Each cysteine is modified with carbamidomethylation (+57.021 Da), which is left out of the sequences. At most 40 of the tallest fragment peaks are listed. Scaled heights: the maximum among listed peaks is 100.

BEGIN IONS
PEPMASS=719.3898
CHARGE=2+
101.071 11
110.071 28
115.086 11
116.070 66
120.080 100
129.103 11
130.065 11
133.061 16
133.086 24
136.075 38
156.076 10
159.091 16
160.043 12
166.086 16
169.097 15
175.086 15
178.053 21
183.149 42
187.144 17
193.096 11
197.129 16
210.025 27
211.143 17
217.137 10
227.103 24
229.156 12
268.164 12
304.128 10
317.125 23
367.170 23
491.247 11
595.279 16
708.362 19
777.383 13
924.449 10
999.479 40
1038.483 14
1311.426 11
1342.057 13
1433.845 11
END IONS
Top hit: TQHVELSFGPLLP
Posterior probability: 99%
Monoisotopic mass: 1436.7664 Da | Error: -0.9 ppm | Intensity explained: 45% | Cleavages seen: 6 of 12 | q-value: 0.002 | Source protein: Dynactin subunit 4 (Dctn4, Q8CBY8) | Cleavage: one end was not made by the enzyme | Residues whose order the peaks leave open: T1-H3, V4-E5, S7-G9, P10-L11
Explained peaks: Imm-F (120.080) | y(1) (116.070) | b(9) (999.479) | Imm-H (110.071) | b(3) (367.170) | b(6) (708.362) | y(2)-H2O (211.143) | b(5) (595.279) | b(7)-H2O (777.383) | y(2) (229.156) | internal GPL (268.164) | Imm-Q (101.071) | b(8)-H2O (924.449)

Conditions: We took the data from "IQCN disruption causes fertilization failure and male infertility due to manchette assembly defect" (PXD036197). The sample material stems from Mus musculus. The sample: strain: C57BL/6J; material: testis; time: 8 weeks of age; extract: calmodulin immunoprecipitation eluate. Enzyme: trypsin. The instrument used was Q Exactive HF. Fragment m/z values are singly charged equivalents where a charge could be assigned, and as recorded otherwise.